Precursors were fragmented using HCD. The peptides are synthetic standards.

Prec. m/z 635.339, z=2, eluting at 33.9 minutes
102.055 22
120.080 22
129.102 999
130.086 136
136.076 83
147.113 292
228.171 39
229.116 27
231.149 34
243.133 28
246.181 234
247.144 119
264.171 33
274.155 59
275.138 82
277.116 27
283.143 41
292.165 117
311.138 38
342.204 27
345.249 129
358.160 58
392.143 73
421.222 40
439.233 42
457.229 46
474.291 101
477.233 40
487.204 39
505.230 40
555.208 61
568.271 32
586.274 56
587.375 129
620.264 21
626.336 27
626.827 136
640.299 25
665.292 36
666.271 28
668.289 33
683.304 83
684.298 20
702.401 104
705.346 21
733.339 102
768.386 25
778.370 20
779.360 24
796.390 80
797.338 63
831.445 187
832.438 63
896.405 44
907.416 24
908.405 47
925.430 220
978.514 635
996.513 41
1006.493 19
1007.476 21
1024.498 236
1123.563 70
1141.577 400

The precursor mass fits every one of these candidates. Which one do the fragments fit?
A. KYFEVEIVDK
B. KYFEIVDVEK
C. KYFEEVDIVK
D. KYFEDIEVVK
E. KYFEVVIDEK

Select D (KYFEDIEVVK).

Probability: 99%
Identified fragments: y(1)-H2O 129.102, y(8) 978.514, y(9) 1141.577, y(1) 147.113, b(8) 1024.498, y(2) 246.181, b(7) 925.430, y(7) 831.445, y(1)-NH3 130.086, precursor-NH3++ 626.827, y(3) 345.249, y(5) 587.375, b(2) 292.165, y(6) 702.401, y(4) 474.291, b(5) 683.304, immonium Y 136.076, b(2)-NH3 275.138, b(6) 796.390, internal FED 392.143, b(9) 1123.563, internal YFED 555.208, b(2)-H2O 274.155, internal EDI 358.160, b(7)-NH3 908.405, internal DIEV 457.229, b(3) 439.233, internal YF-CO 283.143, b(3)-H2O 421.222, internal FEDI 505.230, y(2)-H2O 228.171, internal EDIE 487.204, internal YF 311.138, b(5)-H2O 665.292, a(2) 264.171, b(4) 568.271, internal IE 243.133, b(5)-NH3 666.271, internal DI 229.116, internal FE 277.116, precursor-H2O++ 626.336, internal IEV 342.204, b(7)-H2O 907.416, b(6)-NH3 779.360, immonium E 102.055, immonium F 120.080, b(8)-NH3 1007.476, b(6)-H2O 778.370, b(8)-H2O 1006.493